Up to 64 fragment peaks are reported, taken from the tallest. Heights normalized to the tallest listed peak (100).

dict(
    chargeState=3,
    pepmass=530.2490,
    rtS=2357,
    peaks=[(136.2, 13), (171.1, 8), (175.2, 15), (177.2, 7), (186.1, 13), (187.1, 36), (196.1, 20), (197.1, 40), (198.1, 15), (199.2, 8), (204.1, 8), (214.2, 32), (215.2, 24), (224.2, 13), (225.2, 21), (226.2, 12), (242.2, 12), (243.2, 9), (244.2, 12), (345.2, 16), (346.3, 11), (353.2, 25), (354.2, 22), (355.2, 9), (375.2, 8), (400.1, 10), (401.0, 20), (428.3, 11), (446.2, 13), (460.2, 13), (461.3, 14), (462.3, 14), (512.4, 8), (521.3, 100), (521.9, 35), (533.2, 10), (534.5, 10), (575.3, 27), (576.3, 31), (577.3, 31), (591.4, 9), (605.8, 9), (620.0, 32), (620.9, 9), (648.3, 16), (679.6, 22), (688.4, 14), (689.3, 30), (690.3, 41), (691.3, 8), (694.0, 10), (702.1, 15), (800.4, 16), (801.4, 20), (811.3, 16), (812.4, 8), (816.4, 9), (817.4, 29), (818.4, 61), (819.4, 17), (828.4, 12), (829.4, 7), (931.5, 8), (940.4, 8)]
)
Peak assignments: {"204.1": "y2", "521.3": "y5", "244.2": "b2", "375.2": "b3", "446.2": "b4", "533.2": "b5", "648.3": "b6", "811.3": "b7", "591.4": "b10 2+", "620.0": "b11 2+", "186.1": "y2-H2O", "187.1": "y2-NH3", "428.3": "b4-H2O", "136.2": "immonium Y", "812.4": "b7 isotope"}
Peptide call: KDMASN[Deamidated]YKELGFQG - 0.98
PTMs: deamidation on N6 | Formula: C69H105N17O24S | Explained intensity: 26% | Bonds covered: 10 of 13 | Protein: Myoglobin (MB, P02144) | Residues: 141-154 | Order not fixed by the main ion series: K1-D2, K8-E9, Q13-G14

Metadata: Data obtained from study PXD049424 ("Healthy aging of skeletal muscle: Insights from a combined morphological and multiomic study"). The sample derives from Homo sapiens. Sample conditions: material: skeletal muscle biopsy; clinical group: healthy (no neuromuscular disorder); extract: whole tissue protein lysate, tryptic digest. Protein digestion was performed with trypsin. Fragmentation by HCD; spectra measured on Orbitrap Fusion Lumos. Fragment m/z values are accurate only to about 0.5.